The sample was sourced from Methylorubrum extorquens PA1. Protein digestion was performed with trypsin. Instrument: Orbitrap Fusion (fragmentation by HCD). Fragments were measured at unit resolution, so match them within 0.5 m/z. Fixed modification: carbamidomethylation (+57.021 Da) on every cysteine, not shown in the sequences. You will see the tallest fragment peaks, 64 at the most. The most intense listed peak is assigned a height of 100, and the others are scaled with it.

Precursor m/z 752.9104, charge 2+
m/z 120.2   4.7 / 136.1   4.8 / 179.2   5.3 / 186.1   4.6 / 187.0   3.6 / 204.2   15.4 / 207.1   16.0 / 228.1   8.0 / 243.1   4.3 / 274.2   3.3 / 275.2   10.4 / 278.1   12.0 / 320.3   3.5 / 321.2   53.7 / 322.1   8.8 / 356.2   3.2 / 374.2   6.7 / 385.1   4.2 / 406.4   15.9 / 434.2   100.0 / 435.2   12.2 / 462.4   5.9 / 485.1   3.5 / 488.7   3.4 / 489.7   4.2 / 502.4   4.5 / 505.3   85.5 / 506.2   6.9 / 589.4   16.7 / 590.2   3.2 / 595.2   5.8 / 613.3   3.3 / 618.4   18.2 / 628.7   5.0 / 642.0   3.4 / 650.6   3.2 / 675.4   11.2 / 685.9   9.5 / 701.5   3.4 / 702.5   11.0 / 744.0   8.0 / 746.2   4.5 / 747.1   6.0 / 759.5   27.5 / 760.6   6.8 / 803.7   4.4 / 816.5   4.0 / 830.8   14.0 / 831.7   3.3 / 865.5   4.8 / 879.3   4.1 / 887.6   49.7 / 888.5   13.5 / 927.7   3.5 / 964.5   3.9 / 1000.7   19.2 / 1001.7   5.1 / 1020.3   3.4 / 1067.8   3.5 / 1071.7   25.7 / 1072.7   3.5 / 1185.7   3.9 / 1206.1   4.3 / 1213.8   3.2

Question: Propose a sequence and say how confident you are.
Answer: (carb)-YNLALGAGLSQVAGK [very likely]

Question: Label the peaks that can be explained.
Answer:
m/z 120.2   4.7 unknown / 136.1   4.8 Imm-Y / 179.2   5.3 a1 / 186.1   4.6 y2-H2O / 187.0   3.6 unknown / 204.2   15.4 y2 / 207.1   16.0 b1 / 228.1   8.0 unknown / 243.1   4.3 unknown / 274.2   3.3 unknown / 275.2   10.4 y3 / 278.1   12.0 unknown / 320.3   3.5 unknown / 321.2   53.7 b2 / 322.1   8.8 unknown / 356.2   3.2 y4-H2O / 374.2   6.7 y4 / 385.1   4.2 unknown / 406.4   15.9 a3 / 434.2   100.0 b3 / 435.2   12.2 b3+i / 462.4   5.9 unknown / 485.1   3.5 unknown / 488.7   3.4 unknown / 489.7   4.2 unknown / 502.4   4.5 y5 / 505.3   85.5 b4 / 506.2   6.9 b4+i / 589.4   16.7 y6 / 590.2   3.2 unknown / 595.2   5.8 unknown / 613.3   3.3 unknown / 618.4   18.2 b5 / 628.7   5.0 unknown / 642.0   3.4 unknown / 650.6   3.2 unknown / 675.4   11.2 b6 / 685.9   9.5 unknown / 701.5   3.4 unknown / 702.5   11.0 y7 / 744.0   8.0 precursor-H2O^2 / 746.2   4.5 unknown / 747.1   6.0 unknown / 759.5   27.5 y8 / 760.6   6.8 y8+i / 803.7   4.4 unknown / 816.5   4.0 unknown / 830.8   14.0 unknown / 831.7   3.3 unknown / 865.5   4.8 unknown / 879.3   4.1 unknown / 887.6   49.7 y10 / 888.5   13.5 y10+i / 927.7   3.5 unknown / 964.5   3.9 unknown / 1000.7   19.2 y11 / 1001.7   5.1 y11+i / 1020.3   3.4 unknown / 1067.8   3.5 unknown / 1071.7   25.7 y12 / 1072.7   3.5 y12+i / 1185.7   3.9 unknown / 1206.1   4.3 unknown / 1213.8   3.2 unknown

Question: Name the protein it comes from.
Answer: Serine--glyoxylate aminotransferase (KEC54_10185, A0AAX3WMZ9), residues 334 to 348 (other genes whose proteins hold it: 1).

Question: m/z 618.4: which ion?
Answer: m/z 618.4 is b5: the first 5 residues (YNLAL), charge 1+.